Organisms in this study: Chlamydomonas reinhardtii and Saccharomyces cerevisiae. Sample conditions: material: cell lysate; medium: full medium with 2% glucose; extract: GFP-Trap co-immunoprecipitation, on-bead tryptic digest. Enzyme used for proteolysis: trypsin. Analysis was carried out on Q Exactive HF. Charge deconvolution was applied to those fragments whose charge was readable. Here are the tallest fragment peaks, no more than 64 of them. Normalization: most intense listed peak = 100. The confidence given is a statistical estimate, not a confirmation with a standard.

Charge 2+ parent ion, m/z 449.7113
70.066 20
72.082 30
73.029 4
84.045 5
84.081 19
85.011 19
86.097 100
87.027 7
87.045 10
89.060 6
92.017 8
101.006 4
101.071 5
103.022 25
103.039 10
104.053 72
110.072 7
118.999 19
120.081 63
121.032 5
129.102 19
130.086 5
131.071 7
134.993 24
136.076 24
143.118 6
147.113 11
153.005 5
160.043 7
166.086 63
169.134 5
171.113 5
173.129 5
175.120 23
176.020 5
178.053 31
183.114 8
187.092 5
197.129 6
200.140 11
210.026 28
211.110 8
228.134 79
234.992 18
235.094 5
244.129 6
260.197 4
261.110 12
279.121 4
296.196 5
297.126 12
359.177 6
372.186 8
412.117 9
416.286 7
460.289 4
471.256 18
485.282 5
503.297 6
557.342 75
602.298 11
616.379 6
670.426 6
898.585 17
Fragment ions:
- 72.082: Imm-V
- 84.045: Imm-Q-NH3
- 84.081: Imm-K-NH3
- 101.071: Imm-Q
- 104.053: Imm-M
- 120.081: Imm-F
- 166.086: y1
- 244.129: b2
- 297.126: y2
- 359.177: internal QVM
- 372.186: b3
- 471.256: b4
- 602.298: b5
Sequence: DKQVMMF, possible